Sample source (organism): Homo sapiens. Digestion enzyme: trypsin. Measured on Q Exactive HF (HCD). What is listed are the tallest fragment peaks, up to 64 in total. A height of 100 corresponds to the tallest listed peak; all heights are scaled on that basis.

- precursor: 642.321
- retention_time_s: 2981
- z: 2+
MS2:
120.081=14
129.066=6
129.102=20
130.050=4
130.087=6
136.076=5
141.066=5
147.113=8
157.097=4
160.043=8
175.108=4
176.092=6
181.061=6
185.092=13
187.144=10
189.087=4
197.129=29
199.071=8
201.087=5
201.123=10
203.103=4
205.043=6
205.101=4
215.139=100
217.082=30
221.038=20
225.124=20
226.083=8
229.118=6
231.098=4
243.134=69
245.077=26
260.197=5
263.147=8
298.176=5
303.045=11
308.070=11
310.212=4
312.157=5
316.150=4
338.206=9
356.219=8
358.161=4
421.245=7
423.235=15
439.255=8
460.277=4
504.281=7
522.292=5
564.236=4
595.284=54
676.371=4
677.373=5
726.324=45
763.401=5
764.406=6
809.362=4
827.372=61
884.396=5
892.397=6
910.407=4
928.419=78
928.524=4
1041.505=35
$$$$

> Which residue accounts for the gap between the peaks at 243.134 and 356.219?
The observed gap, 113.085, agrees with the residue mass of leucine or isoleucine (L/I), 113.084.

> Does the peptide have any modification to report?
Negative.

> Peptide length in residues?
Its length is 11 residues.

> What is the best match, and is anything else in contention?
ELLTTMGDRFT
Estimated probability: 99%

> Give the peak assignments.
m/z 215.139: a2+
m/z 928.419: y8+
m/z 243.134: b2+
m/z 827.372: y7+
m/z 595.284: y5+
m/z 726.324: y6+
m/z 1041.505: y9+
m/z 225.124: b2-H2O+
m/z 423.235: y3+
m/z 120.081: imm F
m/z 185.092: internal-TT-H2O
m/z 338.206: b3-H2O+
m/z 439.255: b4-H2O+
m/z 356.219: b3+
m/z 910.407: y8-H2O+
m/z 809.362: y7-H2O+
m/z 175.108: internal-TT-CO
m/z 203.103: internal-TT

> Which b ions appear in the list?
b2 and b3.